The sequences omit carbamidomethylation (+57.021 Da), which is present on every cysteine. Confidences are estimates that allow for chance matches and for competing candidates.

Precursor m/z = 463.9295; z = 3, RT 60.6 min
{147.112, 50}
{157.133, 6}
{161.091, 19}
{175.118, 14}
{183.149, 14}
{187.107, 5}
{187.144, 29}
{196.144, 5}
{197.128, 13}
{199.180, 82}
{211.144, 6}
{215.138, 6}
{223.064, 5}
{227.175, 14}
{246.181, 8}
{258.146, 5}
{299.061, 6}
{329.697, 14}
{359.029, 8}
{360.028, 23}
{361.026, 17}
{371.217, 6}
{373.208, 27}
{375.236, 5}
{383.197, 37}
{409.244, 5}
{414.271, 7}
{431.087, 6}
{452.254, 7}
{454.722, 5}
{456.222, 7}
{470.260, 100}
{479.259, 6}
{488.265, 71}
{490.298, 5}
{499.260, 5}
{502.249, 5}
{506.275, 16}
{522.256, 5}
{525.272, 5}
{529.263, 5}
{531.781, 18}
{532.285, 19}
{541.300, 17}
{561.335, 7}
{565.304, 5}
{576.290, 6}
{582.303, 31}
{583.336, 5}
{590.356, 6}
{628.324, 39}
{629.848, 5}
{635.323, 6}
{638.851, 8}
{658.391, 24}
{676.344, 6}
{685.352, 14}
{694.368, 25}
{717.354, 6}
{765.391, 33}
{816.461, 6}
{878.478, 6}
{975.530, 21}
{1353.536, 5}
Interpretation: LLTSPLHSAPPEK
Confidence in the match: firm
Not ruled out: none close
Modifications: none | Chemical formula: C63H104N16O19 | Error: +0.2 ppm | Bonds covered: 11 of 12 | Protein: PAS domain-containing protein (Bd3679, Q6MH77) | Position in protein: 263-275 | Observed mass: 1388.767 Da | Order not fixed by the main ion series: P11-E12
Peak labels: 147.112 y1 | 183.149 PL-CO internal | 187.107 y3^2+ | 187.144 LT-CO internal | 197.128 LT-H2O internal | 199.180 a2 | 211.144 PL internal | 215.138 LT internal | 227.175 b2 | 258.146 y2-H2O | 373.208 y3 | 383.197 y7^2+ | 452.254 y4-H2O | 470.260 y4 | 479.259 y9-H2O^2+ | 488.265 y9^2+ | 531.781 y10^2+ | 532.285 y10^2+ M+1 | 541.300 y5 | 582.303 y11^2+ | 628.324 y6 | 629.848 y12-H2O^2+ | 638.851 y12^2+ | 765.391 y7 | 878.478 y8 | 975.530 y9

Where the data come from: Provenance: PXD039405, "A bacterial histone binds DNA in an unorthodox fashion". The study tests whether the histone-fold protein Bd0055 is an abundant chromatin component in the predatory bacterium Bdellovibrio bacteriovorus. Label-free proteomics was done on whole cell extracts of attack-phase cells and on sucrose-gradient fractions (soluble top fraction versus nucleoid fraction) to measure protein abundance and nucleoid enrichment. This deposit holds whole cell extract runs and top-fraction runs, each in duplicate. Conditions of this sample: organism: Bdellovibrio bacteriovorus; material: cells; extract: whole cell extract; method: Q Exactive, HCD, 120 min gradient. The proteins underwent trypsin digestion. Note that fragmentation was by HCD.